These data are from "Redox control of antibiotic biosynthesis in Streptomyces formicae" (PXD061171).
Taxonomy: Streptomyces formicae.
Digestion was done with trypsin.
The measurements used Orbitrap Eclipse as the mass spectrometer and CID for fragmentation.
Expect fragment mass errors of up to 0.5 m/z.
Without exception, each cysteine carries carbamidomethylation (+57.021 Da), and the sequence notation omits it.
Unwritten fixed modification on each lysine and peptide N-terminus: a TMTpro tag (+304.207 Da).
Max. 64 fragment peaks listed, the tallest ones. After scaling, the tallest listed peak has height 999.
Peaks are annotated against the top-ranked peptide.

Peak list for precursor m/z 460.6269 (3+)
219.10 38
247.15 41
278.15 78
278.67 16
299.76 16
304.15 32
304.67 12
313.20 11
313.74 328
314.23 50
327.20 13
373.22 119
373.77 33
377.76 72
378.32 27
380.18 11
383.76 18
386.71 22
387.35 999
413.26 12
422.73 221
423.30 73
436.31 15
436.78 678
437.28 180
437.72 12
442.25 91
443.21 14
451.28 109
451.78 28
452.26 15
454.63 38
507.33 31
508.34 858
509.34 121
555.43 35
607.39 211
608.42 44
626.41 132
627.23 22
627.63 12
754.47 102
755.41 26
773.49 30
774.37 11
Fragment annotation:
387.35 b4 2+
508.34 y2
436.78 b5 2+
313.74 b3 2+
607.39 y3
626.41 b3
509.34 y2 M+1
451.28 y1
754.47 y4
442.25 b1
278.15 b2 2+
377.76 y4 2+
555.43 b2
304.15 y3 2+
773.49 b4
627.23 b3 M+1
443.21 b1 M+1
774.37 b4 M+1
Suggested sequence: HLAFVGK (very strong, 99%)
PTMs: only the fixed ones | Calculated monoisotopic mass: 1378.8582 Da | Error: +0.5 ppm | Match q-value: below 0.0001 | Source protein: Probable cytosol aminopeptidase (pepA, A0A291Q6F0) | Taxon: Streptomyces formicae | Residues the ladder does not order: none